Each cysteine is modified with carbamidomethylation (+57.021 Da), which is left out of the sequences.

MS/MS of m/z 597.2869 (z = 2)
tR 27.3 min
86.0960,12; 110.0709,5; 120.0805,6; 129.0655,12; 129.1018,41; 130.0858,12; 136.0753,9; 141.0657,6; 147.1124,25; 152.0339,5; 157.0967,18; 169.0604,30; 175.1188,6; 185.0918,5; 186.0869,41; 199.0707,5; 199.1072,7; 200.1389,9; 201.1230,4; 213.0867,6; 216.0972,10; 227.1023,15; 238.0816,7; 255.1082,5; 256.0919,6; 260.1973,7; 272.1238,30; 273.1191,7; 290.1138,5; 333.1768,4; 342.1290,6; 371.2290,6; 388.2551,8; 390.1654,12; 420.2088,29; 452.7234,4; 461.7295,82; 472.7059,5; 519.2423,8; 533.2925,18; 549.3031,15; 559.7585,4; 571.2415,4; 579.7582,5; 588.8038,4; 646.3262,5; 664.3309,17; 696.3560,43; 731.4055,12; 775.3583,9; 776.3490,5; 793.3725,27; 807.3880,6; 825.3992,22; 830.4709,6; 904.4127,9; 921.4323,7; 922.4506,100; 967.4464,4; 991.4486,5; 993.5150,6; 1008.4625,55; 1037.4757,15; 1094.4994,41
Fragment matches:
147.1124	y1
333.1768	y3
420.2088	y4
533.2925	y5
696.3560	y6
825.3992	y7
922.4506	y8
461.7295	y8^2+
1037.4757	y9
519.2423	y9^2+
1094.4994	y10
157.0967	b2
272.1238	b3
130.0858	y1-NH3
807.3880	y7-H2O
452.7234	y8-H2O^2+
129.1018	a2
185.0918	internal DP-CO
199.1072	internal PE-CO
201.1230	internal IS
213.0867	internal DP
227.1023	internal PE
342.1290	internal DPE
390.1654	internal PEY
86.0960	immonium L/I
136.0753	immonium Y
Proposed peptide: VGDPEYISGEK, probability 0.99
Chemical formula: C52H80N12O20 | Error: -1.6 ppm | Intensity explained: 59% | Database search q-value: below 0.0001 | Residues whose order the peaks leave open: G9-E10

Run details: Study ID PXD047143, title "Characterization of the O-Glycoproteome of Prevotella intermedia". The sample material stems from Prevotella intermedia ATCC 25611 = DSM 20706. The sample: strain: ATCC 25611. The protein sample was treated with trypsin for digestion. Measurements were performed with Orbitrap Fusion Lumos as the instrument.